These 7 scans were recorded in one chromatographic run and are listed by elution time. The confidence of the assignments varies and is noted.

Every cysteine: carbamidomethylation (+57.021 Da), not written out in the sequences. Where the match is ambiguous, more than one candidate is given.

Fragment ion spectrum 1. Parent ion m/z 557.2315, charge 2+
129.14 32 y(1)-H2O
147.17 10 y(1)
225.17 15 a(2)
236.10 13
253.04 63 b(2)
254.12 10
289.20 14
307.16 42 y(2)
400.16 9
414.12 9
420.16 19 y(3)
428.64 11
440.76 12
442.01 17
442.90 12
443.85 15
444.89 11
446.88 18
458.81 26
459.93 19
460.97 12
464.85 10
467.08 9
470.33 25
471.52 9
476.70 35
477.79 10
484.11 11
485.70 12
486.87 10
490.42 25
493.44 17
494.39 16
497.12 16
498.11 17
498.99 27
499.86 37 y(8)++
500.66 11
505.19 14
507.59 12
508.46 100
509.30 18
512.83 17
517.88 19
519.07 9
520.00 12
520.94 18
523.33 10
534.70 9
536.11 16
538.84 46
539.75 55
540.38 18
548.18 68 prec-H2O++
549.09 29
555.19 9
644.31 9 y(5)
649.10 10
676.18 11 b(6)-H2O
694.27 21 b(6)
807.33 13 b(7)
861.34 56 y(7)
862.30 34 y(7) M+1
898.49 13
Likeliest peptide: DHGCSHICK
Confidence in the match: 99%

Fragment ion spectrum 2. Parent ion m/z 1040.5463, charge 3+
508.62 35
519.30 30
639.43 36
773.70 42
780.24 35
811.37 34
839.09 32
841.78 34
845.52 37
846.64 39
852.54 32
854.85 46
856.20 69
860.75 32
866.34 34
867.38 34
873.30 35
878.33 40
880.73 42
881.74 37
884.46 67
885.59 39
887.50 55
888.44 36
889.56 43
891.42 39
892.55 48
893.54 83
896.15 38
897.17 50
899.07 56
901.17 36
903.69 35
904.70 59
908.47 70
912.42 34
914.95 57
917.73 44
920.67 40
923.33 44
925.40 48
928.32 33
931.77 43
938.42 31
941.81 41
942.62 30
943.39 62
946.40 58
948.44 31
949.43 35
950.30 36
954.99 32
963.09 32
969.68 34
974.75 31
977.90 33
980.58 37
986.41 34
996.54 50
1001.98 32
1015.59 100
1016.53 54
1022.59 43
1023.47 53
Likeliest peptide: no peptide assigned

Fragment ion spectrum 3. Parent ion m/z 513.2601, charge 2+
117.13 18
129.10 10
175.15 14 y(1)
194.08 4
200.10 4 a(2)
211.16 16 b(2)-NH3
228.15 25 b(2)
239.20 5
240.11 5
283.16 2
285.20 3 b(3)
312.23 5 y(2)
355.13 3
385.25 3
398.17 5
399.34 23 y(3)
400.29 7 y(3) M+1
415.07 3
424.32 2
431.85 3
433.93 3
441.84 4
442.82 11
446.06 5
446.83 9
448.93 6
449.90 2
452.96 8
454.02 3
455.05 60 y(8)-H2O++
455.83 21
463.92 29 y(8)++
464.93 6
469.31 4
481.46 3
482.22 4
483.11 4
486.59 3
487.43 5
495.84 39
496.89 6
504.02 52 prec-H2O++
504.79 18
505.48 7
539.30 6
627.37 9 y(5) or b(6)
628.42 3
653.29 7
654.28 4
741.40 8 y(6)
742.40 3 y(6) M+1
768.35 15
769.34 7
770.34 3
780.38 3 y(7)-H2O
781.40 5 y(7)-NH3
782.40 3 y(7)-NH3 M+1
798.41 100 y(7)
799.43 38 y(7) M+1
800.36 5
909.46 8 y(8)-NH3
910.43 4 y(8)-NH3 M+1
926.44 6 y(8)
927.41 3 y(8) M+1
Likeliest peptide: VQGNDISHR
Confidence in the match: 99%

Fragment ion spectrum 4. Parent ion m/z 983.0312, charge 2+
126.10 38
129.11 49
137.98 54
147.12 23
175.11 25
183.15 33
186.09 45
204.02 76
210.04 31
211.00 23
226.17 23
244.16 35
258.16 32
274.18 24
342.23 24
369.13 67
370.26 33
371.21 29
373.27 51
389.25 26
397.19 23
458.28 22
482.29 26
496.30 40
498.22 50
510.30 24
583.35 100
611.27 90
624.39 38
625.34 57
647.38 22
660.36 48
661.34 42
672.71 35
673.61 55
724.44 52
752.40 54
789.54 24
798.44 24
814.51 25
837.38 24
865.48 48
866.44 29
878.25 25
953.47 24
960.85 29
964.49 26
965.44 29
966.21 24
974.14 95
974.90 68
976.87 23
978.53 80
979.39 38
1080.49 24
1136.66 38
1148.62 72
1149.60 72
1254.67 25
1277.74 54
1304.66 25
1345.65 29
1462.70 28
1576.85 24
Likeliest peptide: unidentified

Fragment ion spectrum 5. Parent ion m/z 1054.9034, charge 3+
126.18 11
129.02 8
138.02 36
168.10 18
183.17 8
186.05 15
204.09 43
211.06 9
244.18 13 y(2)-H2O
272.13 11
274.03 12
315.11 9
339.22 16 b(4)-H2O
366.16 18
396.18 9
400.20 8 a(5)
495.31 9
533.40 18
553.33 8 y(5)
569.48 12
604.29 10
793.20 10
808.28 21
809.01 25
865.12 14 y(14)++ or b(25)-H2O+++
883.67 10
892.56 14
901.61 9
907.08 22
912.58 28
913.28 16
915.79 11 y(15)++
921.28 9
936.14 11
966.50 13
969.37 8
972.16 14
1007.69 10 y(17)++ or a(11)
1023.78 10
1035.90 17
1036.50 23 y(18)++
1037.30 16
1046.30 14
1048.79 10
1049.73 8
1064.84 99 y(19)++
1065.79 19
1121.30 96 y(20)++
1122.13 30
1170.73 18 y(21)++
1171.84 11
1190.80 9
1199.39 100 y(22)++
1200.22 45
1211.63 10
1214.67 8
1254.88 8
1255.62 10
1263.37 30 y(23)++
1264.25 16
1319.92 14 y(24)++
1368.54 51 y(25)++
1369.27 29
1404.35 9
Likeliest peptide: IAGDAPLQGVLGGALTIPCHVHYLRPPPSR
Confidence in the match: 90%

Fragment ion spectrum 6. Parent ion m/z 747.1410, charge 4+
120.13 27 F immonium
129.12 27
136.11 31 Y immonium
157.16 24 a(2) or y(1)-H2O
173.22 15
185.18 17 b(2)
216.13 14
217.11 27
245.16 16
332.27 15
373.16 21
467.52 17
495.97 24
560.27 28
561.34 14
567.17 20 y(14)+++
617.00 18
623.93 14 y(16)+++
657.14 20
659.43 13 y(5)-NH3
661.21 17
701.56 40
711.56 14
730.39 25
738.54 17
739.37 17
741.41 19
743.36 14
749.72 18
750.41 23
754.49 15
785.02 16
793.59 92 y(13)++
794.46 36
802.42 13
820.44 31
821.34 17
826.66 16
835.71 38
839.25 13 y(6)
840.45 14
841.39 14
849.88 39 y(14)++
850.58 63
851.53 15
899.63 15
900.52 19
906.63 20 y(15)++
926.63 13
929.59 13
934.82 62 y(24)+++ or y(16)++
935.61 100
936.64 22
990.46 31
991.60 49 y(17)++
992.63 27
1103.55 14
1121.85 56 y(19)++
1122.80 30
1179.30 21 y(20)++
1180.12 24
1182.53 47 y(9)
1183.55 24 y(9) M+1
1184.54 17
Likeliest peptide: ALPFSIDPYLGIISTSKPMDYELMKR
Confidence in the match: 90%

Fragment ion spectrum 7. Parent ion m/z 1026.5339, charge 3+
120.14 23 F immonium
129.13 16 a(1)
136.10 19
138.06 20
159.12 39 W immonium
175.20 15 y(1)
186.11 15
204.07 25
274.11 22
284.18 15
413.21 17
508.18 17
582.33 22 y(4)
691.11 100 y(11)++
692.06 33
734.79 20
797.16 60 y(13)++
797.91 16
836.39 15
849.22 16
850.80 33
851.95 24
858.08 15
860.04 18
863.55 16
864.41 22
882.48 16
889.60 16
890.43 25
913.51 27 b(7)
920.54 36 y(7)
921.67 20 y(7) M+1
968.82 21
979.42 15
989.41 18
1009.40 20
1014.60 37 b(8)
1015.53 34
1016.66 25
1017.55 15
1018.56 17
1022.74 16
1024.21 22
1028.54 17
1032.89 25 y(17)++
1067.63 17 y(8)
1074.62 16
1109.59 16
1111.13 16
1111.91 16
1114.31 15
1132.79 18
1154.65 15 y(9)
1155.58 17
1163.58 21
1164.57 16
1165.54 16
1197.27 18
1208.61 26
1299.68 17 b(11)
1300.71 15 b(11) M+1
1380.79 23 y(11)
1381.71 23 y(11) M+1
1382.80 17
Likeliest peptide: RLEVTWQTPSTWPDPESFPLKFFLR
Confidence in the match: 90%

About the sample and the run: The sample material stems from Homo sapiens. Conditions of this sample: material: cerebrospinal fluid; clinical group: non-pregnant. Protein digestion was performed with trypsin. Instrument: Orbitrap Fusion Lumos; fragmentation: HCD. The fragment scans are low resolution (about ±0.5 m/z).